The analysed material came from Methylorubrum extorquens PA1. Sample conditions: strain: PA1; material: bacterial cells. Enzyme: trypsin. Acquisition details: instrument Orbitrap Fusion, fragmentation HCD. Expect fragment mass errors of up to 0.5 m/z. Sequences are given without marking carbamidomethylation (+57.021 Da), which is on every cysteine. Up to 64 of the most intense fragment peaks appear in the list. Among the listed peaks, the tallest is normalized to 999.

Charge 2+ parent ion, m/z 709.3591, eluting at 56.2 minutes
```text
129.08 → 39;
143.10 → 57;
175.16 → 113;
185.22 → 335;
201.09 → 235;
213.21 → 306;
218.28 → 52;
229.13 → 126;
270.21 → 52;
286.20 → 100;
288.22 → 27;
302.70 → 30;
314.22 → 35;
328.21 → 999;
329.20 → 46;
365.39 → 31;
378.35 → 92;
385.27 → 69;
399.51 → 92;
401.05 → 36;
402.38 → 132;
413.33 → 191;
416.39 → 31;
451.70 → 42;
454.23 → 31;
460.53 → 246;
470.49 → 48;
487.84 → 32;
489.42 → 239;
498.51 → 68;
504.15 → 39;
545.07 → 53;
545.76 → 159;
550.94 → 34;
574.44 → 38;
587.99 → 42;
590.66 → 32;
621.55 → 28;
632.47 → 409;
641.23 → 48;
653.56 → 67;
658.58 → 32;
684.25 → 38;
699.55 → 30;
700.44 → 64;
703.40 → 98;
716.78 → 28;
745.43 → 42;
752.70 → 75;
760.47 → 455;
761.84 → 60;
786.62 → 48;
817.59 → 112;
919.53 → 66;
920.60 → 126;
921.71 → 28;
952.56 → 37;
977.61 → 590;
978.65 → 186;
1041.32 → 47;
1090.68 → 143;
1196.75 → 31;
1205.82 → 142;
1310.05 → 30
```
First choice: VLDIGCGAGDTALR
Confidence: 99%
PTMs: only the fixed ones
Share of listed intensity explained: 68%
Bonds covered: 10 of 13
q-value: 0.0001
Residues whose order the peaks leave open: V1-L2, G9-D10, T11-A12
Peak labels:
```text
129.08 → 39 unknown;
143.10 → 57 unknown;
175.16 → 113 y1+;
185.22 → 335 a2+;
201.09 → 235 unknown;
213.21 → 306 b2+;
218.28 → 52 unknown;
229.13 → 126 unknown;
270.21 → 52 unknown;
286.20 → 100 unknown;
288.22 → 27 y2+;
302.70 → 30 unknown;
314.22 → 35 unknown;
328.21 → 999 b3+;
329.20 → 46 unknown;
365.39 → 31 unknown;
378.35 → 92 unknown;
385.27 → 69 unknown;
399.51 → 92 unknown;
401.05 → 36 unknown;
402.38 → 132 unknown;
413.33 → 191 a4+;
416.39 → 31 unknown;
451.70 → 42 unknown;
454.23 → 31 unknown;
460.53 → 246 y4+;
470.49 → 48 a5+;
487.84 → 32 unknown;
489.42 → 239 y10++;
498.51 → 68 b5+;
504.15 → 39 unknown;
545.07 → 53 unknown;
545.76 → 159 y11++;
550.94 → 34 unknown;
574.44 → 38 unknown;
587.99 → 42 unknown;
590.66 → 32 unknown;
621.55 → 28 unknown;
632.47 → 409 y6+;
641.23 → 48 unknown;
653.56 → 67 unknown;
658.58 → 32 b6+;
684.25 → 38 unknown;
699.55 → 30 unknown;
700.44 → 64 prec-H2O++;
703.40 → 98 y7+;
716.78 → 28 unknown;
745.43 → 42 unknown;
752.70 → 75 unknown;
760.47 → 455 y8+;
761.84 → 60 unknown;
786.62 → 48 b8+;
817.59 → 112 unknown;
919.53 → 66 unknown;
920.60 → 126 y9+;
921.71 → 28 y9+ M+1;
952.56 → 37 unknown;
977.61 → 590 y10+;
978.65 → 186 y10+ M+1;
1041.32 → 47 unknown;
1090.68 → 143 y11+;
1196.75 → 31 unknown;
1205.82 → 142 y12+;
1310.05 → 30 unknown
```